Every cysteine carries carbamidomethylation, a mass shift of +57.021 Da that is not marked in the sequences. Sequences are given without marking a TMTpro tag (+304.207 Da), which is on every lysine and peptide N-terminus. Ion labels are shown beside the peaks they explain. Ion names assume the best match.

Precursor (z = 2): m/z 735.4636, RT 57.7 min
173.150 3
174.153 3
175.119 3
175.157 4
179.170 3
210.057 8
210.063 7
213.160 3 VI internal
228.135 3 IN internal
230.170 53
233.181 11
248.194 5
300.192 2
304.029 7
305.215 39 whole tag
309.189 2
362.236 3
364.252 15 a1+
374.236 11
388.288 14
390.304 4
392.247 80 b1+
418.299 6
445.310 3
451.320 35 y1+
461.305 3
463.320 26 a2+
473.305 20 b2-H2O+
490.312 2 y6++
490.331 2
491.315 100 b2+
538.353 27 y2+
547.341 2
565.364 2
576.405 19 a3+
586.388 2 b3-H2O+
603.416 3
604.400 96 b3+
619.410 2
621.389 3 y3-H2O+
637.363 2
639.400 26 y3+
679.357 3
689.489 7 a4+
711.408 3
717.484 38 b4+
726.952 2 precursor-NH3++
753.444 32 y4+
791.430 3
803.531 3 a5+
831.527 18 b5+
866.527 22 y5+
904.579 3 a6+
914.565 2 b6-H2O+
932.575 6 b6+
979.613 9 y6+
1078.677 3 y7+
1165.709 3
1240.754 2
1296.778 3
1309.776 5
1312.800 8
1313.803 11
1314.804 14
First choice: SVIINTSK, probability 99%
Chemical formula: C53[13C]14H118N12[15N]4O19 | Theoretical neutral mass: 1468.9110 Da | Error: +1.1 ppm | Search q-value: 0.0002 | Source protein: Flavin-containing monooxygenase 5 (Fmo5, Q8K4C0) | Observed mass: 1468.913 Da | Order not fixed by the main ion series: none

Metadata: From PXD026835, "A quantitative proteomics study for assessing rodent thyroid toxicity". Origin (species): Rattus norvegicus. Tissue lysed in RIPA buffer with inhibitors; SP3 digestion with trypsin; TMTpro 16-plex labelling; two fractions; nano-LC (UltiMate 3000, NanoMate ESI) on Q Exactive HF, top-15 data-dependent acquisition. Digestion enzyme: trypsin. Fragment spectra were generated by HCD and measured on Q Exactive HF.